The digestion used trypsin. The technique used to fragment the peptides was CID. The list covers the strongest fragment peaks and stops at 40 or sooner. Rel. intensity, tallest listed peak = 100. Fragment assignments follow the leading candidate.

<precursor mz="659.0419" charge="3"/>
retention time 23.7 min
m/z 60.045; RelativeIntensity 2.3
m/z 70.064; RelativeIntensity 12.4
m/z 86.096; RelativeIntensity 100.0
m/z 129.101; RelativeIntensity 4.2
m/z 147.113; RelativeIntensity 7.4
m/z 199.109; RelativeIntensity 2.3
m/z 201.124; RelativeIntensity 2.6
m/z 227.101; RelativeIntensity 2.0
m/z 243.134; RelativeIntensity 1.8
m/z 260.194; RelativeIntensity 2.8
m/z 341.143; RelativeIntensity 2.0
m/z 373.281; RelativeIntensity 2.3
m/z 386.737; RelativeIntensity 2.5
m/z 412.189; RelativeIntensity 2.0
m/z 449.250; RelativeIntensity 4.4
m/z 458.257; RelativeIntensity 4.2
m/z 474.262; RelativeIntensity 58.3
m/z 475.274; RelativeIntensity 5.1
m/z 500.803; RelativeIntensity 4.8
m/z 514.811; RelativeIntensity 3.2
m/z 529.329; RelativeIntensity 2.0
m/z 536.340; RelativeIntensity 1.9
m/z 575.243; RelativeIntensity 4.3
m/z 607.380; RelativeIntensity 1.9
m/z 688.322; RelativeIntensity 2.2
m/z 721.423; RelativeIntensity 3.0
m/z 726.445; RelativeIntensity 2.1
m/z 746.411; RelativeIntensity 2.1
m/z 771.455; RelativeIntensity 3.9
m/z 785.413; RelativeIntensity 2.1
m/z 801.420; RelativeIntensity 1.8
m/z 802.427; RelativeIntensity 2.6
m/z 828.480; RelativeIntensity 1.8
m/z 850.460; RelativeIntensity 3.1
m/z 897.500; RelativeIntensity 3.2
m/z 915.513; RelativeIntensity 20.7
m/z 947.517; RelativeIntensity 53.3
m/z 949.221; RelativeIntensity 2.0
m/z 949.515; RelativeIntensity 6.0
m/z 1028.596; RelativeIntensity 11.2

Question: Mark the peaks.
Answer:
86.096 → imm. L/I
474.262 → y8 2+
947.517 → y8
915.513 → b9
70.064 → imm. P
1028.596 → b10
147.113 → y1
449.250 → b9-H2O 2+
575.243 → internal PENAY
458.257 → b9 2+
129.101 → y1-H2O
771.455 → b7
514.811 → b10 2+
897.500 → b9-H2O
850.460 → y7
721.423 → y6
260.194 → y2
201.124 → b2
60.045 → imm. S
373.281 → y3
199.109 → internal PE-CO
341.143 → internal PEN
227.101 → internal PE
529.329 → b5
607.380 → y5
536.340 → y4
243.134 → internal LE

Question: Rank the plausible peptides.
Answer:
- LSSKLEISGLPENAYLLK | 98%

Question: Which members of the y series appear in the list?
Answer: y1, y2, y3, y4, y5, y6, y7 and y8.